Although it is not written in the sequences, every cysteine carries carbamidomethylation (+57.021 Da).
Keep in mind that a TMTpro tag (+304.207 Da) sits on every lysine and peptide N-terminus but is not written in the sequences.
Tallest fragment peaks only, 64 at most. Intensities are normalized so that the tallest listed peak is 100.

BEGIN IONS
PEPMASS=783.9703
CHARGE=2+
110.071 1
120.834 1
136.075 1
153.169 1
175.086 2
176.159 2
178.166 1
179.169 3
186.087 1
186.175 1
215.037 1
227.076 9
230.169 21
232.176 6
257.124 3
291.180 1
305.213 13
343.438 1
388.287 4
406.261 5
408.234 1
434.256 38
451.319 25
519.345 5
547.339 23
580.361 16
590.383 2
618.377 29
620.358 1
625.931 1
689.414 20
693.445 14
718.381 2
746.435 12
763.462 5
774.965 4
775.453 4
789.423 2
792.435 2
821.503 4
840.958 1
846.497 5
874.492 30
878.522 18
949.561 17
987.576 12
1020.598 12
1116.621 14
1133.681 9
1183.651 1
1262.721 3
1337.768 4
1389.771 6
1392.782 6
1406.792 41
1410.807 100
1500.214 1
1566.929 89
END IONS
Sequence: ELAAGQIEK
Match probability: 99%
Close rivals: -
Modified residues: only the fixed ones
Molecular formula: C57[13C]14H121N13[15N]4O21
Calculated monoisotopic mass: 1565.9274 Da
Precursor mass error: -0.9 ppm
Bonds covered: 8 of 8
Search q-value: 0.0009
Source protein: RB binding protein 6, ubiquitin ligase (Rbbp6, A0ABK0LEQ4)
Species: Rattus norvegicus
Observed mass: 1565.926 Da
Order not fixed by the main ion series: none
Fragment ions:
  451.319 y(1)
  580.361 y(2)
  693.445 y(3)
  821.503 y(4)
  878.522 y(5)
  949.561 y(6)
  1020.598 y(7)
  1133.681 y(8)
  434.256 b(1)
  547.339 b(2)
  618.377 b(3)
  689.414 b(4)
  746.435 b(5)
  874.492 b(6)
  987.576 b(7)
  1116.621 b(8)
  406.261 a(1)
  519.345 a(2)
  590.383 a(3)
  846.497 a(6)
  774.965 p-H2O²⁺
  775.453 p-NH3²⁺
  1566.929 p
  186.087 int(GQ)
  257.124 int(AGQ)
  305.213 tag ion

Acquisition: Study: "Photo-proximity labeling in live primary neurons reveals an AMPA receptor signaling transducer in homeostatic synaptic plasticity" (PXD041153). Species: Rattus norvegicus. Recorded for this sample: material: primary neurons. The proteins had been digested by trypsin. Acquired on Orbitrap Exploris 480. Processing: isotope clusters collapsed and converted to charge 1; other peaks left as measured.